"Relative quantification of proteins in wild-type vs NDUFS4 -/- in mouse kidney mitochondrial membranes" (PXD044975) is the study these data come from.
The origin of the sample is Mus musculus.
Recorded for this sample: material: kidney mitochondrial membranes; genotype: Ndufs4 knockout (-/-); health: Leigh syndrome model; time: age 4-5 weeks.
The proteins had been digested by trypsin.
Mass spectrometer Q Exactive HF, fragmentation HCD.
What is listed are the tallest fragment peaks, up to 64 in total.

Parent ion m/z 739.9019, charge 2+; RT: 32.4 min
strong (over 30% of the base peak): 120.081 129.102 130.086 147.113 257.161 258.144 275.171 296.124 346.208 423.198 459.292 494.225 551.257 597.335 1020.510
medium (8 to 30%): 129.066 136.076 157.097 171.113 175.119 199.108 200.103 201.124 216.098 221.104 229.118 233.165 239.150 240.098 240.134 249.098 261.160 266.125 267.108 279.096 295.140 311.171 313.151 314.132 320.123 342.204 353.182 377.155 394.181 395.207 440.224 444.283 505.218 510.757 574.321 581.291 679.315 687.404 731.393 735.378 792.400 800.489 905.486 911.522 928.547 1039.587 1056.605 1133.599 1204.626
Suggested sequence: GVEHQQLLDLAQK, very high
Mods: none
Error: +0.2 ppm
Explained intensity: 69%
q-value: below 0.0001
Source protein: Cytochrome b-c1 complex subunit 1, mitochondrial (Uqcrc1, Q9CZ13)
Residues the ladder does not order: G1-V2
Fragment assignments: 129.102 [a2]; 130.086 [y1-NH3]; 147.113 [y1]; 157.097 [b2]; 200.103 [internal AQ]; 201.124 [internal VE-CO]; 229.118 [internal VE]; 249.098 [internal EH-H2O]; 257.161 [y2-H2O]; 258.144 [a3]; 266.125 [internal HQ]; 267.108 [internal EH]; 275.171 [y2]; 342.204 [internal LLD]; 346.208 [y3]; 394.181 [internal HQQ]; 395.207 [a4]; 423.198 [b4]; 459.292 [y4]; 510.757 [b9++]; 551.257 [b5]; 574.321 [y5]; 597.335 [y10++]; 679.315 [b6]; 687.404 [y6]; 731.393 [parent-NH3++]; 792.400 [b7]; 800.489 [y7]; 905.486 [b8]; 911.522 [y8-NH3]; 928.547 [y8]; 1020.510 [b9]; 1039.587 [y9-NH3]; 1056.605 [y9]; 1133.599 [b10]; 1204.626 [b11]